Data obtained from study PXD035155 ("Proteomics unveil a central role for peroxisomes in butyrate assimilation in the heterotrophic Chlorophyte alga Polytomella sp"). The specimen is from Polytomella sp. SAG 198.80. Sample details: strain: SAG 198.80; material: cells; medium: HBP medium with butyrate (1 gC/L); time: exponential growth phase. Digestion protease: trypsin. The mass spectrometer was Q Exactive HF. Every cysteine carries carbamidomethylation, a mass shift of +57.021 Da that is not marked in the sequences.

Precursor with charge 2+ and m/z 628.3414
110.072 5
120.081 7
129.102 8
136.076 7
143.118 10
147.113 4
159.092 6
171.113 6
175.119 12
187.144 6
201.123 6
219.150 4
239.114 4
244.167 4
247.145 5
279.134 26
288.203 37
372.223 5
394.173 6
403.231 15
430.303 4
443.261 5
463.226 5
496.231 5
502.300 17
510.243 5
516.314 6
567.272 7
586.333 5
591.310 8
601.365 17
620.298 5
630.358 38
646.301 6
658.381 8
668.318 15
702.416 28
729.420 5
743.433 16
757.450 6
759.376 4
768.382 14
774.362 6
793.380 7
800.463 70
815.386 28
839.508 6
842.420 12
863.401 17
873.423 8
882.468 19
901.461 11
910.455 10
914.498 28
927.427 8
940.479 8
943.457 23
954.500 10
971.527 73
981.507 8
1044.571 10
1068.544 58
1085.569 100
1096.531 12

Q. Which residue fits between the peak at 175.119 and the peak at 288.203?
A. The residue mass of leucine or isoleucine (L/I) is 113.084, which matches the gap of 113.084.

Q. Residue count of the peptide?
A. The peptide is 12 residues long.

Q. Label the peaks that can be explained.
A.
- a2, 143.118
- b2, 171.113
- y1, 175.119
- y2, 288.203
- y6++, 372.223
- y3, 403.231
- y4, 516.314
- y5, 630.358
- y7, 800.463
- y8, 914.498
- y9-NH3, 954.500
- y9, 971.527
- y10-NH3, 1068.544
- y10, 1085.569

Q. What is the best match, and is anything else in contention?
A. AVNGNGLNIDLR
How sure: firm

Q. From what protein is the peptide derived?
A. Enoyl-ACP reductase (PPAR00522_LOCUS22069, A0A7S0VLZ7, Polytomella parva), residues 74 to 85 (other genes whose proteins hold it: 1).

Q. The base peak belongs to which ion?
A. The signal at m/z 1085.569 corresponds to y10, namely the last 10 residues (NGNGLNIDLR), charge 1+.

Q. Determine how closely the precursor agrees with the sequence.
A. The mass error is +0.2 ppm, as the calculated m/z is 628.3413.